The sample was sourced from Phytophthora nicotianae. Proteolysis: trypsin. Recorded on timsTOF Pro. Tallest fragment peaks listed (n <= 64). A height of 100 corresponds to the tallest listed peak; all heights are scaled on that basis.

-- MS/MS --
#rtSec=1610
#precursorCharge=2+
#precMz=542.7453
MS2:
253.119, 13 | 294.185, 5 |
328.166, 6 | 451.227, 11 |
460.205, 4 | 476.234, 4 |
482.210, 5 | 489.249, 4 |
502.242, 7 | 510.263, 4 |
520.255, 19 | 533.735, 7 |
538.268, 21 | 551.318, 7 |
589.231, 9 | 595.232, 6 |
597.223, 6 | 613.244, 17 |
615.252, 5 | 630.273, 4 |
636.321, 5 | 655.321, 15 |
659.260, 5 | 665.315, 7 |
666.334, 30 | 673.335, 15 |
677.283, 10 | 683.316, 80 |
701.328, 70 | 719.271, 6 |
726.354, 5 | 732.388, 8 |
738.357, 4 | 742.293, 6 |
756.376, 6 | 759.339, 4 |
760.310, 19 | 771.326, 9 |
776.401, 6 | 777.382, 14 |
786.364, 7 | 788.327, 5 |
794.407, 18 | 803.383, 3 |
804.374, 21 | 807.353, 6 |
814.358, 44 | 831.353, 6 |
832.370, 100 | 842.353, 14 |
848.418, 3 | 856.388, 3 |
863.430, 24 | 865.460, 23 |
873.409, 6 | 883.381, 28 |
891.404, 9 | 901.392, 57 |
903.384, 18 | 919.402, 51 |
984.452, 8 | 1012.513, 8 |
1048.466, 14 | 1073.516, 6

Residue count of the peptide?
Its length is 9 residues.

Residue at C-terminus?
Phenylalanine, i.e. F.

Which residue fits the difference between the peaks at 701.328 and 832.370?
The two peaks differ by 131.042; this matches methionine (M), residue mass 131.040.

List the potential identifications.
1) ELAHSYMSF	99%

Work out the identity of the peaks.
b7 at 832.370, b6-18 at 683.316, b6 at 701.328, b8-18 at 901.392, b8 at 919.402, b7-18 at 814.358, a7 at 804.374, b5 at 538.268, b5-18 at 520.255, a6 at 673.335, y7 at 842.353, y2 at 253.119, b4 at 451.227, a8 at 891.404, prec-18^2 at 533.735, b8^2 at 460.205

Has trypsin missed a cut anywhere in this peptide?
The peptide contains none.

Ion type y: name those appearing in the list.
y2 and y7.

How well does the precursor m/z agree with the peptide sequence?
The error is +6.0 ppm relative to the theoretical m/z of 542.7420.

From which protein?
mitochondrial processing peptidase (L915_07832, W2GXQ1), residues 322 to 330; number of other genes with the same peptide: 1.